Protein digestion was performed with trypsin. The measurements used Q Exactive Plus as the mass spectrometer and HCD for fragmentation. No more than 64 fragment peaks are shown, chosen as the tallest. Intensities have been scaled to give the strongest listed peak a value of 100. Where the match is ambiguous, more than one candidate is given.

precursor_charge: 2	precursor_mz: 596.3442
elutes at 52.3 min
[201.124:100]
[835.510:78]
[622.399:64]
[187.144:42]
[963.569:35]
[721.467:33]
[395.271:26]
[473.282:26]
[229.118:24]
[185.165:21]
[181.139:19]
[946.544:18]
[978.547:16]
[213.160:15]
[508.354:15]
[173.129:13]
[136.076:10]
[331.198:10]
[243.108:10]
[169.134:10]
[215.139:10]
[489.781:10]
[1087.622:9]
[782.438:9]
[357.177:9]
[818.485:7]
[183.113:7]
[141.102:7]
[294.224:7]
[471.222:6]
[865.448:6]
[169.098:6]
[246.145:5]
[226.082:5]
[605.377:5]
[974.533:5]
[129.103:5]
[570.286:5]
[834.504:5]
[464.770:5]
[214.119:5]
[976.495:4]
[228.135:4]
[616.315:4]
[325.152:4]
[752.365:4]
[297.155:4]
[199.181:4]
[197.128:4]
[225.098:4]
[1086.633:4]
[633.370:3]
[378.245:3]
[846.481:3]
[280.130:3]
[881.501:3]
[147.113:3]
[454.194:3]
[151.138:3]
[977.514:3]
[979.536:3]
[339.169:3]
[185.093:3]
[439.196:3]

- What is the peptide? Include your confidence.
  DLQNVNITLR[Label:13C(6)] (confident, 99%)

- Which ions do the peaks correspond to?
  y1+ 181.139, internal IT-CO 187.144, internal IT-H2O 197.128, a2+ 201.124, internal NV 214.119, internal IT 215.139, internal NI 228.135, b2+ 229.118, internal QN 243.108, y2+ 294.224, b3-H2O+ 339.169, b3+ 357.177, y3-NH3+ 378.245, y3+ 395.271, b4-NH3+ 454.194, b4+ 471.222, y8-H2O++ 473.282, y4+ 508.354, b5+ 570.286, y5-NH3+ 605.377, y5+ 622.399, y6+ 721.467, y7-NH3+ 818.485, y7+ 835.510, y8-NH3+ 946.544, y8+ 963.569

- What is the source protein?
  Prohibitin 1 (PHB1, P35232), residues 84 to 93.

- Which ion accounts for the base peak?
  The peak at m/z 201.124 belongs to a2+, i.e. the first 2 residues (DL), charge 1+, minus CO.

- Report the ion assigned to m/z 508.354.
  The signal at m/z 508.354 is annotated y4+: the last 4 residues (ITLR), charge 1+.

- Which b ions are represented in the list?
  b2, b3, b4 and b5.